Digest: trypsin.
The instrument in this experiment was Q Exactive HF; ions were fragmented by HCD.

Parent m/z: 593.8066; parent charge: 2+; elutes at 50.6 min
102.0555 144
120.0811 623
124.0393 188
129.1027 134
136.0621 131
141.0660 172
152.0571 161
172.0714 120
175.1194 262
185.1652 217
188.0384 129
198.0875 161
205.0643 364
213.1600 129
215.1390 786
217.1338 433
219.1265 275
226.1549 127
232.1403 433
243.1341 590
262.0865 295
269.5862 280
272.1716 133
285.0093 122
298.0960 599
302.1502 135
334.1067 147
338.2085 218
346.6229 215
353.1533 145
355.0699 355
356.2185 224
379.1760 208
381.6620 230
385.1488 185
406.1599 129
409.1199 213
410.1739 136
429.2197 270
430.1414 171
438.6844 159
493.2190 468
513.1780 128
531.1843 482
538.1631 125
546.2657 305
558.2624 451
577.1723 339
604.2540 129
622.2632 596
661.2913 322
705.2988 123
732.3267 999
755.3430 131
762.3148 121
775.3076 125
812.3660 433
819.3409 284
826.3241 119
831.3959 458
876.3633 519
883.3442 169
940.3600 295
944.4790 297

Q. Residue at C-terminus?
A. Arginine (R)

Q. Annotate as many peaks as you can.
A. 175.1194: y1 +R | 546.2657: y4 +EQN | 661.2913: y5 +D | 732.3267: y6 +A | 831.3959: y7 +V | 944.4790: y8 +L | 243.1341: b2 +EI | 356.2185: b3 +L | 338.2085: b3-H2O | 102.0555: a1 | 215.1390: a2

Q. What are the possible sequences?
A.
* EILVADEQNR [high]

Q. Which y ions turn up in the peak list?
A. y1, y4, y5, y6, y7 and y8.

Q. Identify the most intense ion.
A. The signal at m/z 732.3267 corresponds to y6, namely the last 6 residues (ADEQNR), charge 1+.

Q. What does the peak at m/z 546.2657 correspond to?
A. m/z 546.2657 corresponds to y4, i.e. the last 4 residues (EQNR), charge 1+.